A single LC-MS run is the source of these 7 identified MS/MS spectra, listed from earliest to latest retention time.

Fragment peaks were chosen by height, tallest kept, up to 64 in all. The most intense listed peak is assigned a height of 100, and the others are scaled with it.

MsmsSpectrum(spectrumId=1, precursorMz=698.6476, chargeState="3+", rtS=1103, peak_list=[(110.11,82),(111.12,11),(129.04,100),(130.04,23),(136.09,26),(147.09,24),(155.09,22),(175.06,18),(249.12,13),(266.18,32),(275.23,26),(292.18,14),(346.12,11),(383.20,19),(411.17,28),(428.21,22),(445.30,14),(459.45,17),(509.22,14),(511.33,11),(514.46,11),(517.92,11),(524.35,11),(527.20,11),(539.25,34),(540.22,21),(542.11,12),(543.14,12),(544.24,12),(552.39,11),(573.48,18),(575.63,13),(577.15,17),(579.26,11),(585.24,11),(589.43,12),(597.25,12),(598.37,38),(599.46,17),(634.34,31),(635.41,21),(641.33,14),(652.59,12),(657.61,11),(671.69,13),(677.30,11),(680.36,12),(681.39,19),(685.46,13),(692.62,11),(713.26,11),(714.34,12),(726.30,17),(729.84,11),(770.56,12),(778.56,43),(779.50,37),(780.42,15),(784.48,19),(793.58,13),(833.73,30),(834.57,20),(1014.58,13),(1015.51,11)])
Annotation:
* 110.11 = imm. H
* 129.04 = y1-H2O
* 136.09 = imm. Y
* 147.09 = y1
* 175.06 = b2
* 275.23 = y2
* 383.20 = a4
* 411.17 = b4
* 459.45 = b9++
* 509.22 = y4
* 539.25 = b5
* 589.43 = y9++
* 713.26 = b13++
* 726.30 = y6
* 729.84 = y12++
* 778.56 = y13++
* 784.48 = b14-H2O++
* 793.58 = b14++
* 1014.58 = y8
Hits:
1) SSVHQPGSHYC(+57.02)QGC(+57.02)AYKK (prob. 99%)
Modifications: carbamidomethylation on C11 and carbamidomethylation on C14 | Elemental formula: C88H132N28O28S2 | Cleavages seen: 11 of 17 | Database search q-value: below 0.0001 | Protein match: Cysteine-rich PDZ-binding protein (Cript, O70333) | Measured neutral mass: 2092.921 Da

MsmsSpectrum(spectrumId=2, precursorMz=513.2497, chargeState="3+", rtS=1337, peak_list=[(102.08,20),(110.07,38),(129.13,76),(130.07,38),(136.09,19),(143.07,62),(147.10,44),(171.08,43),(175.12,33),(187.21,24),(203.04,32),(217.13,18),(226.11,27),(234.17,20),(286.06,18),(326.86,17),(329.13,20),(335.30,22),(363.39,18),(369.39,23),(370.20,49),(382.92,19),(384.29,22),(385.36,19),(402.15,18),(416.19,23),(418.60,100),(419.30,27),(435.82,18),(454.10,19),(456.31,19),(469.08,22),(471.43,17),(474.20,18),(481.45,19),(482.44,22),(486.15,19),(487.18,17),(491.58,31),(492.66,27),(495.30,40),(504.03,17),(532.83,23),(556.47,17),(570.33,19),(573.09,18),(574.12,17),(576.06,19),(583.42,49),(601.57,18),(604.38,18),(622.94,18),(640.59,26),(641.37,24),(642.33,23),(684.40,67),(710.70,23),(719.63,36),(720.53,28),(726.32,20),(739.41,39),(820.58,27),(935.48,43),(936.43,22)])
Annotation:
* 129.13 = y1-H2O
* 143.07 = a2
* 147.10 = y1
* 171.08 = b2
* 217.13 = y2-NH3
* 234.17 = y2
* 335.30 = y3
* 474.20 = b5
* 532.83 = y9++
* 583.42 = y10++
* 604.38 = y5
* 684.40 = y12++
* 719.63 = y13++ or y6
* 820.58 = y7
* 935.48 = y8
* 936.43 = y8 13C
Hits:
1) VASDTEDTDRITSK (prob. 99%)
Modifications: none | Elemental formula: C61H104N18O28 | Cleavages seen: 9 of 13 | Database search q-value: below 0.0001 | Protein match: Arginine-glutamic acid dipeptide repeats protein (Rere, Q80TZ9) | Measured neutral mass: 1536.727 Da

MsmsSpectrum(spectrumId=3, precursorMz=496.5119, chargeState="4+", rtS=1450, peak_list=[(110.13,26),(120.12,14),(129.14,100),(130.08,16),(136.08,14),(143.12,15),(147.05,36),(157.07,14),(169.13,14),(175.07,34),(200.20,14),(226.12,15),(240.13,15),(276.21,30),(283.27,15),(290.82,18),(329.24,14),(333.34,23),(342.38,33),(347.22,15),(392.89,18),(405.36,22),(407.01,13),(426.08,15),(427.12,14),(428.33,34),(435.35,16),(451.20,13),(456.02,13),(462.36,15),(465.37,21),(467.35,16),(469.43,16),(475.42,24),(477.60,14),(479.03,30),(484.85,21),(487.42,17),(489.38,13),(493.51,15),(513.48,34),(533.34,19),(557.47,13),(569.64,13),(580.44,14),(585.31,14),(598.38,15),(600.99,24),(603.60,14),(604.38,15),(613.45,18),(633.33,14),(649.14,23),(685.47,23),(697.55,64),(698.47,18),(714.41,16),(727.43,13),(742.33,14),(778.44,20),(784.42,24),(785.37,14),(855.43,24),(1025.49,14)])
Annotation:
* 110.13 = imm. H
* 147.05 = a2
* 157.07 = b2-H2O or y1-H2O
* 175.07 = b2 or y1
* 276.21 = y2
* 392.89 = y7++
* 405.36 = y3
* 428.33 = y8++
* 513.48 = y10++
* 533.34 = y4
* 613.45 = y12++
* 649.14 = y13++
* 697.55 = y14++
* 727.43 = y6
* 784.42 = y7
* 785.37 = y7 13C
* 855.43 = y8
* 1025.49 = y10
Hits:
1) SSSEAKPASLGLAGGHKETR (prob. 99%)
Modifications: none | Elemental formula: C82H139N27O30 | Cleavages seen: 10 of 19 | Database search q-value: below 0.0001 | Protein match: Protein capicua homolog (Cic, Q924A2) | Measured neutral mass: 1982.018 Da

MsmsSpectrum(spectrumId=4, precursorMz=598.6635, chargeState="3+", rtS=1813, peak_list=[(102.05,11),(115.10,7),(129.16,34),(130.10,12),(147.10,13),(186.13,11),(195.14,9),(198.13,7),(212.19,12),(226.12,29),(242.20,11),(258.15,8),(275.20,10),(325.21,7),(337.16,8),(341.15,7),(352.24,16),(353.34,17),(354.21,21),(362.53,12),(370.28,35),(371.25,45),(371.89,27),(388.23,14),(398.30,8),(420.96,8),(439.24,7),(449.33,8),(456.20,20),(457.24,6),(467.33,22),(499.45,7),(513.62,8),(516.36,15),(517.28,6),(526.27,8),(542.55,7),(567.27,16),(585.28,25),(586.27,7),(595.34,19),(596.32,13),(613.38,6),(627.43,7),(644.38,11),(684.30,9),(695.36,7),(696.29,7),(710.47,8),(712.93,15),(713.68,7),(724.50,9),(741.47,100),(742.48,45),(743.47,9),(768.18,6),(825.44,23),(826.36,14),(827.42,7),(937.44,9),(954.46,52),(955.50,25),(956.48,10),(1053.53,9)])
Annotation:
* 129.16 = y1-H2O
* 147.10 = y1
* 242.20 = b2
* 258.15 = y2-NH3
* 275.20 = y2
* 352.24 = b3-H2O
* 370.28 = b3
* 371.25 = y6++ or y3-NH3
* 388.23 = y3
* 420.96 = y7++
* 449.33 = b4-H2O
* 467.33 = b4
* 516.36 = y4
* 517.28 = y4 13C
* 595.34 = b5
* 627.43 = y5-NH3
* 644.38 = y5
* 710.47 = b6
* 712.93 = y12++
* 724.50 = y6-NH3
* 741.47 = y6
* 742.48 = y6 13C
* 825.44 = b7
* 826.36 = b7 13C
* 937.44 = b8-NH3
* 954.46 = b8
* 955.50 = b8 13C
* 1053.53 = b9
Hits:
1) KLQPQDDEVPQKLQK (prob. 99%)
Modifications: none | Elemental formula: C78H132N22O26 | Cleavages seen: 13 of 14 | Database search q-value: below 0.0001 | Protein match: mRNA cap guanine-N(7) methyltransferase (Rnmt, Q9D0L8) | Measured neutral mass: 1792.969 Da

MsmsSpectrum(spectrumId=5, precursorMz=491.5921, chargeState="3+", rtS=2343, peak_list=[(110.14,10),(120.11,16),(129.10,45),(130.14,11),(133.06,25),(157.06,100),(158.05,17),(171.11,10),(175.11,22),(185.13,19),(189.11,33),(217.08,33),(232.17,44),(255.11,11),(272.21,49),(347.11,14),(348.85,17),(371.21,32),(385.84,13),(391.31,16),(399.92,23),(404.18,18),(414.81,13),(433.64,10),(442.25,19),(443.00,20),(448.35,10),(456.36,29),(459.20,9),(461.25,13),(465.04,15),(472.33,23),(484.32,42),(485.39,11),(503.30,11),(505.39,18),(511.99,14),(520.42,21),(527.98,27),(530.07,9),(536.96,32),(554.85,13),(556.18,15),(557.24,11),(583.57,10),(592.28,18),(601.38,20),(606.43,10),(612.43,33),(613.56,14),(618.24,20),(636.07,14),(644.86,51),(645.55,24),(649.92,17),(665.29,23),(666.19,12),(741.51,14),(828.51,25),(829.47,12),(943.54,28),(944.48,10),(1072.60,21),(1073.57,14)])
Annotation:
* 157.06 = a2 or y1-H2O
* 175.11 = y1
* 185.13 = b2
* 255.11 = y2-NH3 or b3-NH3
* 272.21 = y2 or b3
* 371.21 = y3
* 414.81 = y7++
* 472.33 = y8++
* 484.32 = y4
* 485.39 = y4 13C
* 536.96 = y9++
* 592.28 = b11-H2O++ or y10-H2O++
* 601.38 = y10++ or b11++
* 612.43 = y5
* 613.56 = y5 13C
* 644.86 = y11++
* 649.92 = b12++
* 741.51 = y6
* 828.51 = y7
* 829.47 = y7 13C
* 943.54 = y8
* 944.48 = y8 13C
* 1072.60 = y9
* 1073.57 = y9 13C
Hits:
1) ALSEEDSEKLVPR (prob. 99%)
Modifications: none | Elemental formula: C62H105N17O24 | Cleavages seen: 9 of 12 | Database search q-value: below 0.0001 | Protein match: Zinc fingers and homeoboxes protein 2 (Zhx2, Q8C0C0) | Measured neutral mass: 1471.754 Da

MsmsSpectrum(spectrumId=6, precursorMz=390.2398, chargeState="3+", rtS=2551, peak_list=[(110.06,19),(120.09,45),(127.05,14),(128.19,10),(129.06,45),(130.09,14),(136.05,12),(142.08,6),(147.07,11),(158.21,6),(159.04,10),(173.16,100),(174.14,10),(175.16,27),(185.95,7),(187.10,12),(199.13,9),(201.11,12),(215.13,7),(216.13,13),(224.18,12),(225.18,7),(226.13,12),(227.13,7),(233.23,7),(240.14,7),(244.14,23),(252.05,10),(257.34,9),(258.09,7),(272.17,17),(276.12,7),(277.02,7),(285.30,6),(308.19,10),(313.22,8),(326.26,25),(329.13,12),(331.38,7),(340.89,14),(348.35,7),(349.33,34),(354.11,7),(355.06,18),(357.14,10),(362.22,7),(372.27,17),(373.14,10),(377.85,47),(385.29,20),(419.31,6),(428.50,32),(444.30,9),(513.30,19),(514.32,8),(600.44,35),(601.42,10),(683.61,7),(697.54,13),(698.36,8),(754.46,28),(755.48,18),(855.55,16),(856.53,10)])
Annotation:
* 173.16 = a2
* 175.16 = y1
* 201.11 = b2
* 233.23 = y6+++
* 257.34 = y4++
* 272.17 = y2
* 285.30 = b6++
* 349.33 = y6++
* 377.85 = y7++
* 385.29 = y3
* 419.31 = y8-H2O++
* 428.50 = y8++
* 513.30 = y4
* 514.32 = y4 13C
* 600.44 = y5
* 601.42 = y5 13C
* 697.54 = y6
* 698.36 = y6 13C
* 754.46 = y7
* 855.55 = y8
* 856.53 = y8 13C
Hits:
1) SLITGPSKLPR (prob. 99%)
Modifications: none | Elemental formula: C52H93N15O15 | Cleavages seen: 9 of 10 | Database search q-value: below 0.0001 | Protein match: Nuclear receptor corepressor 1 (Ncor1, Q60974) | Measured neutral mass: 1167.698 Da

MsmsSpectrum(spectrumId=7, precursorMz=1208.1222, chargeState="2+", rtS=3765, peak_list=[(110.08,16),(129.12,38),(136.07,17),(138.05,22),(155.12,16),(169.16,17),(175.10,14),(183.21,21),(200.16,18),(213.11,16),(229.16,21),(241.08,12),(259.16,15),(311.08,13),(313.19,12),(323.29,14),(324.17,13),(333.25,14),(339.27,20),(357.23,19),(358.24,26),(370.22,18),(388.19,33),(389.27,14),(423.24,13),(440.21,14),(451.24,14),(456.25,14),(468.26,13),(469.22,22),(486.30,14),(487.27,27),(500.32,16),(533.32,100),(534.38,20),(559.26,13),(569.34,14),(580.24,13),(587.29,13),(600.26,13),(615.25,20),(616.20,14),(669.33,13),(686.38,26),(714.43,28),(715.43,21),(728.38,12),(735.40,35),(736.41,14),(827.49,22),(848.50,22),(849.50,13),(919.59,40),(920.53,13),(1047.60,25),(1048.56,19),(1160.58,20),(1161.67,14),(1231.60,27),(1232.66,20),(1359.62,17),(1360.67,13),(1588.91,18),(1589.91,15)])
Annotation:
* 175.10 = y1
* 200.16 = a2
* 259.16 = y2-NH3
* 333.25 = y3
* 339.27 = b3-H2O
* 357.23 = b3
* 468.26 = b4-H2O
* 469.22 = b4-NH3
* 486.30 = b4
* 533.32 = y5
* 534.38 = y5 13C
* 587.29 = a5
* 615.25 = b5
* 686.38 = a6
* 714.43 = b6
* 735.40 = y7
* 736.41 = y7 13C
* 827.49 = b7
* 848.50 = y8
* 849.50 = y8 13C
* 919.59 = y9
* 920.53 = y9 13C
* 1047.60 = y10
* 1048.56 = y10 13C
* 1160.58 = y11
* 1161.67 = y11 13C
* 1231.60 = y12
* 1232.66 = y12 13C
* 1359.62 = y13
* 1360.67 = y13 13C
* 1588.91 = y15
* 1589.91 = y15 13C
Hits:
1) KVEEEVINDQALQALSDSLGTR (prob. 99%)
Modifications: none | Elemental formula: C101H171N29O39 | Cleavages seen: 15 of 21 | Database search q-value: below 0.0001 | Protein match: Calpastatin (Cast, P51125) | Measured neutral mass: 2414.230 Da

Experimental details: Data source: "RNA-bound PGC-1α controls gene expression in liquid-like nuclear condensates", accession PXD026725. Organism: Mus musculus. C2C12 myotube nuclear extracts incubated with His-tagged PGC-1α CTD (or no bait), RNase A or RNasin pretreatment; His pull-down, TCA precipitation, trypsin digest, C18 cleanup; nanoLC-MS/MS DDA on Orbitrap Fusion Lumos; Progenesis export. Digestion protease: trypsin. MS2 resolution: low (0.5 m/z tolerance).